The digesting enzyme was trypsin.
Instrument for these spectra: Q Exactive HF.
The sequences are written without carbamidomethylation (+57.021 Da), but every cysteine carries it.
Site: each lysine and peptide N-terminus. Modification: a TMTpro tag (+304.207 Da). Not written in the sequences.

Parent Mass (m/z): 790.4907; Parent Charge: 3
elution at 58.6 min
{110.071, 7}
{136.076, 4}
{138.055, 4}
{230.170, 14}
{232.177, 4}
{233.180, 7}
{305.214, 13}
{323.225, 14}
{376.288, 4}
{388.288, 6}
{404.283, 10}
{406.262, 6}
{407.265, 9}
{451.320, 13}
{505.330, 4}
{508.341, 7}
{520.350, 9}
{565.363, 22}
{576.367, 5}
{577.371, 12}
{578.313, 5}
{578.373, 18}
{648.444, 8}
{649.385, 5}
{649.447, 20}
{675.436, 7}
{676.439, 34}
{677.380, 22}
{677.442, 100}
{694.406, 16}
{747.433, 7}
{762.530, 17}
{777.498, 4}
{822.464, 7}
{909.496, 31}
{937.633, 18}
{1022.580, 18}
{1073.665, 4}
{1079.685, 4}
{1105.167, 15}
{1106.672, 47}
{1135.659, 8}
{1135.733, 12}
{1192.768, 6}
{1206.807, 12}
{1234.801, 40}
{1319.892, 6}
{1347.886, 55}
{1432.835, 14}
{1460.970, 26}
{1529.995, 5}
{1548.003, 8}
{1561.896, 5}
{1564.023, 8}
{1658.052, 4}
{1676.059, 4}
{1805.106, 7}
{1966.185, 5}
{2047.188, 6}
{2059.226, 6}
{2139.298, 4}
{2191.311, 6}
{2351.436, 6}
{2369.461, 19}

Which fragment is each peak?
1347.886 b7, 1234.801 b6, 909.496 y6, 1460.970 b8, 565.363 y3, 677.380 y4-NH3, 2369.461 precursor, 1022.580 y7, 937.633 b3, 694.406 y4, 1432.835 y11, 451.320 y1, 305.214 whole tag, 1135.733 b5, 1206.807 a6, 404.283 b1, 1548.003 b9, 1135.659 y8, 822.464 y5, 508.341 y2, 1805.106 b11, 1319.892 a7, 1966.185 y13, 1529.995 b9-H2O, 1676.059 b10, 505.330 b2, 1658.052 b10-H2O, 376.288 a1

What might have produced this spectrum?
VTKPTVIISQEGGK
How sure: firm, 99%

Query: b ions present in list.
b1, b2, b3, b5, b6, b7, b8, b9, b10 and b11.